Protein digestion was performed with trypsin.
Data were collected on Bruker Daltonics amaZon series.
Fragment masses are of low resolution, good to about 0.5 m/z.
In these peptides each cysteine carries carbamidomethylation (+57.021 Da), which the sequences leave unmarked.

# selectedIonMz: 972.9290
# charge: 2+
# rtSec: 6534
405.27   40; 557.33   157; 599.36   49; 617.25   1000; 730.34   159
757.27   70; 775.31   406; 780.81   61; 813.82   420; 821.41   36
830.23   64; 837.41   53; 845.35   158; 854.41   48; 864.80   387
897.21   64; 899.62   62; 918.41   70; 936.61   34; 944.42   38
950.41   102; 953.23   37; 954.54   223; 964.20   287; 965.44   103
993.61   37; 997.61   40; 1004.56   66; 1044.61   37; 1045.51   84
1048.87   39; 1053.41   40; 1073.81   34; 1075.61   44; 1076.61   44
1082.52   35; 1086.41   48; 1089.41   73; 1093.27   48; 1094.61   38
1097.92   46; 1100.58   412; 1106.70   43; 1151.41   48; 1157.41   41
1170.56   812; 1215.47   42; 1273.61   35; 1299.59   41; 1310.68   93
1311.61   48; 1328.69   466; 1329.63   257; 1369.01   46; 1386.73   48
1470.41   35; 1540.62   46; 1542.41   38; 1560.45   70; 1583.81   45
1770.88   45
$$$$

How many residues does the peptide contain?
Its length is 17 residues.

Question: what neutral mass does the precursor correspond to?
The expression (m/z − 1.00728) × 2 evaluates to 1943.843 Da.

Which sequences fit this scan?
DVAVCTEPEVDIPDTER, probability 0.99

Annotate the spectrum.
405.27 -> y3 +TER | 617.25 -> y5 +PD | 730.34 -> y6 +I | 845.35 -> y7 +D | 944.42 -> y8 +V | 1170.56 -> y10 +PE | 1299.59 -> y11 +E | 780.81 -> y13(2+) +CT | 775.31 -> b7 | 1100.58 -> b10 +PEV | 1215.47 -> b11 +D | 1328.69 -> b12 +I | 1540.62 -> b14 +PD | 1770.88 -> b16 +TE | 757.27 -> b7-H2O | 854.41 -> b8-H2O | 1082.52 -> b10-H2O | 1310.68 -> b12-H2O | 964.20 -> precursor-H2O(2+) | 1311.61 -> b12-H2O 13C | 1329.63 -> b12 13C